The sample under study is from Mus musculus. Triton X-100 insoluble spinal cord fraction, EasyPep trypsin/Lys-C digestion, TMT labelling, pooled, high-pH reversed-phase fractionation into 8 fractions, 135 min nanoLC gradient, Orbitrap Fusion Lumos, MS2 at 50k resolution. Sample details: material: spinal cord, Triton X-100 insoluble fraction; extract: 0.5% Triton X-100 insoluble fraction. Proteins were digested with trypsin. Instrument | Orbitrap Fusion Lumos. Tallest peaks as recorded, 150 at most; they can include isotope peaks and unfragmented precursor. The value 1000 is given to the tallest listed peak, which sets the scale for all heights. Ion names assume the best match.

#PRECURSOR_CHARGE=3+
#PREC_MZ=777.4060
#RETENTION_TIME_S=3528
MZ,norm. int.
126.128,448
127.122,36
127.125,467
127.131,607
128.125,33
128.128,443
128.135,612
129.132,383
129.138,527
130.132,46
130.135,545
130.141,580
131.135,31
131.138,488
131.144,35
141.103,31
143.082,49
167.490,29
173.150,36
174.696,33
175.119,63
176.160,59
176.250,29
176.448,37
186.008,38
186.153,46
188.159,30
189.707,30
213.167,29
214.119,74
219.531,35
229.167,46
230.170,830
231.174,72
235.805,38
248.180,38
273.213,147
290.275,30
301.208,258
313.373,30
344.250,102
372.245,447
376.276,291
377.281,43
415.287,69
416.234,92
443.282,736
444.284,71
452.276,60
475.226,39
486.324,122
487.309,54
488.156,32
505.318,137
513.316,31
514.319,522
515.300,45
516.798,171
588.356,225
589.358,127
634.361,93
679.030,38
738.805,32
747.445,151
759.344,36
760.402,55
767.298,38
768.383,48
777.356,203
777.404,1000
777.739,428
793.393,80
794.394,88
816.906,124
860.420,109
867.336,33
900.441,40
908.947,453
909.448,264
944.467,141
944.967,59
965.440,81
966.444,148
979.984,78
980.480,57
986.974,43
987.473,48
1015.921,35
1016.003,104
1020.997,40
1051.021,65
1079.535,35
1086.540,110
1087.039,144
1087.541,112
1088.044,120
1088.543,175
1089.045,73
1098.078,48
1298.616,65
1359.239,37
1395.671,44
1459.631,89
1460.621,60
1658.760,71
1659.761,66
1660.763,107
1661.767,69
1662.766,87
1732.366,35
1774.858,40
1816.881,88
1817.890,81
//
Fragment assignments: [(376.28, "y(1) +K[TMT6plex]"), (505.32, "y(2) +E"), (634.36, "y(3) +E"), (747.45, "y(4) +L"), (452.28, "y(5)^2 +R"), (516.80, "y(6)^2 +E"), (816.91, "y(14)^2"), (860.42, "y(15)^2 +S"), (1816.88, "y(16) +P"), (908.95, "y(16)^2"), (944.47, "y(17)^2 +A"), (979.98, "y(18)^2 +A"), (301.21, "b(1) +[TMT6plex]-A"), (372.25, "b(2) +A"), (443.28, "b(3) +A"), (514.32, "b(4) +A"), (1298.62, "b(14)"), (487.31, "y(2)-H2O"), (900.44, "y(16)-NH3^2"), (273.21, "a(1)"), (344.25, "a(2)"), (415.29, "a(3)"), (486.32, "a(4)"), (777.40, "prec^3"), (143.08, "int AA"), (214.12, "int AAA"), (230.17, "cleaved tag"), (126.13, "tag reporter"), (127.12, "tag reporter"), (127.13, "tag reporter"), (127.13, "tag reporter"), (128.13, "tag reporter"), (128.13, "tag reporter"), (128.14, "tag reporter"), (129.13, "tag reporter"), (129.14, "tag reporter"), (130.13, "tag reporter"), (130.14, "tag reporter"), (130.14, "tag reporter"), (131.14, "tag reporter"), (131.14, "tag reporter"), (131.14, "tag reporter"), (231.17, "cleaved tag 13C"), (377.28, "y(1) 13C"), (444.28, "b(3) 13C"), (777.74, "prec^3 13C"), (909.45, "y(16)^2 13C"), (944.97, "y(17)^2 13C"), (980.48, "y(18)^2 13C"), (1817.89, "y(16) 13C")]
Candidate peptides: {"[TMT6plex]-AAAAPSGGGGGGEEERLEEK[TMT6plex]": "very strong, 99%"}
Chemical formula: C91[13C]8H162N26[15N]2O36 | Error: +2.0 ppm | Matched intensity: 76% | Bond coverage: 12 of 19 | Order taken from the database: G7-E14